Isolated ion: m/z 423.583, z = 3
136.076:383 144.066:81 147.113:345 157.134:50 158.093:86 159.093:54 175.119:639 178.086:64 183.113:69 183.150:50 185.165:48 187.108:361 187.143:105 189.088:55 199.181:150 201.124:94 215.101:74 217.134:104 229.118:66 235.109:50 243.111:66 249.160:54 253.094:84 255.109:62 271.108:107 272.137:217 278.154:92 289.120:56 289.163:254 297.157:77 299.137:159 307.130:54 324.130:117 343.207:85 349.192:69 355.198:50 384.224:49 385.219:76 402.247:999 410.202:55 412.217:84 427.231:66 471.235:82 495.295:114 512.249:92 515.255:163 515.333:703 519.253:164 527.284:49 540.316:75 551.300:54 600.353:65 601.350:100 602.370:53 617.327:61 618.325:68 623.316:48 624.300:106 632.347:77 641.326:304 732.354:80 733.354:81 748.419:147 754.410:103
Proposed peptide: DVKPSNILINR (firm)
PTMs: none
Formula: C55H97N17O17
Intensity explained: 50%
Backbone bonds with an ion: 7 of 10
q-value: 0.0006
Neutral mass: 1267.727 Da
Stretches of unproven order: D1-V2, K3-S5
Labelled peaks:
175.119 y1
289.163 y2
402.247 y3
515.333 y4
215.101 b2
527.284 b5
641.326 b6
754.410 b7
158.093 y1-NH3
272.137 y2-NH3
385.219 y3-NH3
623.316 b6-H2O
624.300 b6-NH3
187.108 a2
299.137 int PSN
412.217 int PSNI
427.231 int KPSN

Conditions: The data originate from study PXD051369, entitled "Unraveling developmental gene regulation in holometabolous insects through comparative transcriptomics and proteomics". Taxonomy: Bombyx mori. Conditions of this sample: material: whole animal; time: pupa, day 3 post-pupation; stage: pupa. Enzyme used for proteolysis: trypsin. Fragmentation was carried out by HCD, with Orbitrap Exploris 480 as the instrument.